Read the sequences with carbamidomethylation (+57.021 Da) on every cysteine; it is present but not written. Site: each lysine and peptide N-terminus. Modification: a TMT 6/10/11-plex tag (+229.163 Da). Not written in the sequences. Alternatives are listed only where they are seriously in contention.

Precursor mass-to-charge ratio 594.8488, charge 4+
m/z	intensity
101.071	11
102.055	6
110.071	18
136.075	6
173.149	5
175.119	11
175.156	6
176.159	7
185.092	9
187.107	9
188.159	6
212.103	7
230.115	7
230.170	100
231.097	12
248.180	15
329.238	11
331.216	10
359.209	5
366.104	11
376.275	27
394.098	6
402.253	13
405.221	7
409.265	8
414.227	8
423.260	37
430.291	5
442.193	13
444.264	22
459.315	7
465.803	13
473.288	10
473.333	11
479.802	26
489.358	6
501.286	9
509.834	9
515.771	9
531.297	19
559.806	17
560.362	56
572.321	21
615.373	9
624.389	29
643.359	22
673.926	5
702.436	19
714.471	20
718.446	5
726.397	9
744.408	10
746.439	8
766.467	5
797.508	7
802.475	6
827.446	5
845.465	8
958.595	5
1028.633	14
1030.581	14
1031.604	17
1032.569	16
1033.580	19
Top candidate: VN(+0.98)GAATTQGVQTTKPSK
Probability: 99%
Chemical formula: C94[13C]12H181N24[15N]3O33
Monoisotopic mass: 2375.3629 Da
Intensity explained: 46%
Bonds covered: 14 of 16
Species: Equus caballus
Neutral mass: 2375.366 Da
Identified fragments:
* 101.071 = imm(Q)
* 230.170 = intact tag
* 329.238 = b1
* 376.275 = y1
* 444.264 = b2
* 459.315 = y4 2+
* 473.288 = a3
* 501.286 = b3
* 509.834 = y5 2+
* 560.362 = y3
* 572.321 = b4
* 615.373 = y7-H2O 2+
* 624.389 = y7 2+
* 643.359 = b5
* 673.926 = y8 2+
* 702.436 = y9 2+
* 726.397 = b6-H2O
* 744.408 = b6
* 766.467 = y10 2+
* 827.446 = b7-H2O
* 845.465 = b7

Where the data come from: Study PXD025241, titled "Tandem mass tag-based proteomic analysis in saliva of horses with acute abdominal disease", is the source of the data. Taxon: Equus caballus. Conditions of this sample: material: saliva; mixed conditions: acute abdominal disease and healthy horses with pooled internal standard. The protein sample was treated with trypsin for digestion. Run on Q Exactive Plus.